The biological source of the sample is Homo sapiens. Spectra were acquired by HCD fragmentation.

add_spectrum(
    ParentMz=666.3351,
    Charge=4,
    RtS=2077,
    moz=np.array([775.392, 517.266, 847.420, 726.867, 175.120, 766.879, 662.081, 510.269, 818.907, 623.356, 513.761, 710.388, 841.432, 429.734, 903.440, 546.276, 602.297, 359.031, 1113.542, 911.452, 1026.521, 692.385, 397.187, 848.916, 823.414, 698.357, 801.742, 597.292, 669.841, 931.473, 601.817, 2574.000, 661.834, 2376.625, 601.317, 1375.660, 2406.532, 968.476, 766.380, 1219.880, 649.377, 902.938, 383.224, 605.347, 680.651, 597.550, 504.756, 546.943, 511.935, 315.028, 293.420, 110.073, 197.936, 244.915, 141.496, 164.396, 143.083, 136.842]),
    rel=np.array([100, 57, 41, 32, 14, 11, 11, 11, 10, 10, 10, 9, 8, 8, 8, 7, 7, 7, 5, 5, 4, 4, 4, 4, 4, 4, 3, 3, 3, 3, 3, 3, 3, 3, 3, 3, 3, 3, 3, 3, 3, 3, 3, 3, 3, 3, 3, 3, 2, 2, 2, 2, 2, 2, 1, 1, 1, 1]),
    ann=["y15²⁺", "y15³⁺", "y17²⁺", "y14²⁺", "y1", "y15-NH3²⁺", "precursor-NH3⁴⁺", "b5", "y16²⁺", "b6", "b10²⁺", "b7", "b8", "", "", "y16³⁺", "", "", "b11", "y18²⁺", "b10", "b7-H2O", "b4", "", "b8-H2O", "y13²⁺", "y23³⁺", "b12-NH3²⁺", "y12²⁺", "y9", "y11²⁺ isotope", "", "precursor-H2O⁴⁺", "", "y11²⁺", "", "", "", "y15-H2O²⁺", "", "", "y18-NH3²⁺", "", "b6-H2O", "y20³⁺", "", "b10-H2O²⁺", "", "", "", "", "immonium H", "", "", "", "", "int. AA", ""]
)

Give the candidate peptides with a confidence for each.
TGTHLLSMQGSPGGHNRPGTLMAADR
ID confidence: 99%